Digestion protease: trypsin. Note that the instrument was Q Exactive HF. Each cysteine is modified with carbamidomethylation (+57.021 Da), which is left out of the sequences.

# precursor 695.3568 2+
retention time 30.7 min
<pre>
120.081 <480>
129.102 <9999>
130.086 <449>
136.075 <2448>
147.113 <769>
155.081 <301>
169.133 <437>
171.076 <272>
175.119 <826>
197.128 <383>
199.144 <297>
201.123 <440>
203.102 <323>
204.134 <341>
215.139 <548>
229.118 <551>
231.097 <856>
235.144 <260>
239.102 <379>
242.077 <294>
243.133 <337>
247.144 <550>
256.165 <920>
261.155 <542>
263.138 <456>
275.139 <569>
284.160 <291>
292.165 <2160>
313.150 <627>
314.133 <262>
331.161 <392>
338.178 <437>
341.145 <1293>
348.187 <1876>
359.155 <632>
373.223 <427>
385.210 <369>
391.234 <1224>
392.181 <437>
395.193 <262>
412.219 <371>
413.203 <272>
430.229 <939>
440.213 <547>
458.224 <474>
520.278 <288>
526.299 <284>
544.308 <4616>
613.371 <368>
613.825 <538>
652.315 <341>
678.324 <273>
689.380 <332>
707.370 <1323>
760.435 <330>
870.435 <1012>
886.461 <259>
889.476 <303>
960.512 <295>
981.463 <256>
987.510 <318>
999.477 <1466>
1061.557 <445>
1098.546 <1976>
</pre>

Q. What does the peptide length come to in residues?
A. The peptide has 12 residues.

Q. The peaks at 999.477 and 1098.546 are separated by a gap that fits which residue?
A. With a residue mass of 99.068, valine (V) matches the gap of 99.069.

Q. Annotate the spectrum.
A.
mz,ion
147.113,y1
204.134,y2
261.155,y3
348.187,y4
544.308,y6
707.370,y7
870.435,y8
999.477,y9
1098.546,y10
613.825,y11^2
292.165,b2
391.234,b3
520.278,b4
129.102,y1-H2O
130.086,y1-NH3
331.161,y4-NH3
430.229,y5-NH3
526.299,y6-H2O
981.463,y9-H2O
275.139,b2-NH3
373.223,b3-H2O
169.133,internal PV-CO
197.128,internal PV
201.123,internal VE-CO
229.118,internal VE
284.160,internal PVS
392.181,internal VEY
136.075,immonium Y

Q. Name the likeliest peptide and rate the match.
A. YKVEYYPVSGGK
Confidence: 0.99
Competing matches: nothing close

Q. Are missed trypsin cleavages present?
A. Cleavage did not occur after K2; the total is 1.